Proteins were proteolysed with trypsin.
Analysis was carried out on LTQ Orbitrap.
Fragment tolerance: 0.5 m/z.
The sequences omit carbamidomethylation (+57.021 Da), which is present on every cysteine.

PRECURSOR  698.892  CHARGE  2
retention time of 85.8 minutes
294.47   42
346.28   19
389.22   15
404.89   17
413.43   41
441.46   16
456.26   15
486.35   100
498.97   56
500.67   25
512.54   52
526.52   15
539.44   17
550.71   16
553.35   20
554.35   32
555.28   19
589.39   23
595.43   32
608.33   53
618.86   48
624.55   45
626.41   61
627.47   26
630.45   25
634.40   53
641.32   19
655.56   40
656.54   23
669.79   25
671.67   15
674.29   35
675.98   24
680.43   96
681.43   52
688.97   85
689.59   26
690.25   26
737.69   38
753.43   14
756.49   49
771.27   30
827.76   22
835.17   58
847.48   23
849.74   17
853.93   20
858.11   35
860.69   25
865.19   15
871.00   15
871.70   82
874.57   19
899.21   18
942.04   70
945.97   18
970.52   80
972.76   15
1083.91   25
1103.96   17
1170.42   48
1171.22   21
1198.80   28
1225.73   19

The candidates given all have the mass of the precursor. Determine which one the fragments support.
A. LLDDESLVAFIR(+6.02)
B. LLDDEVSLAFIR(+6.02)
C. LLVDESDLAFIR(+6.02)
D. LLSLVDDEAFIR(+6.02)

D, i.e. LLSLVDDEAFIR(+6.02). A count of matched b and y ions gives 5 for A, 5 for B, 6 for C and 11 for D.

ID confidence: secure, 99%
Marked peaks: y2 294.47; y3 441.46; y4 512.54; y6 756.49; y7 871.70; y8 970.52; y9 1083.91; y10 1170.42; b5 526.52; b11-H2O 1198.80; y5 or b6 641.32; p-H2O++ 690.25; y10 iso1 1171.22